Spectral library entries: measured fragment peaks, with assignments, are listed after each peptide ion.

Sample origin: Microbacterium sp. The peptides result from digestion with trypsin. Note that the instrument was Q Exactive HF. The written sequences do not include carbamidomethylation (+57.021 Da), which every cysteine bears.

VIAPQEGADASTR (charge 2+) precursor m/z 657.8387
  95.84/9
  169.10/19 [internal AP]
  175.12/14 [y1]
  185.17/69 [a2]
  212.07/11
  213.16/78 [b2]
  213.97/16
  226.12/58 [internal PQ]
  229.09/14
  272.17/100
  302.59/12
  355.16/11 [internal PQE]
  434.23/44 [y4]
  516.24/59 [y10^2]
  551.76/13 [y11^2]
  677.32/42 [y7]
  771.37/15
  806.36/75 [y8]
  918.46/16
  934.43/36 [y9]
  1031.47/90 [y10]
  1086.54/12
  1102.51/17 [y11]
Assignment confidence: firm, 99%

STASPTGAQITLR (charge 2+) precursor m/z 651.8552
  171.08/32 [b2-18]
  175.12/13 [y1]
  189.09/13 [b2]
  199.11/10 [internal PT]
  213.64/13
  242.11/37 [b3-18]
  260.12/11 [b3]
  271.04/11
  694.58/10
  758.45/39 [y7]
  859.52/10 [y8]
  956.55/100 [y9]
  1114.64/16 [y11]
Assignment confidence: firm, 99%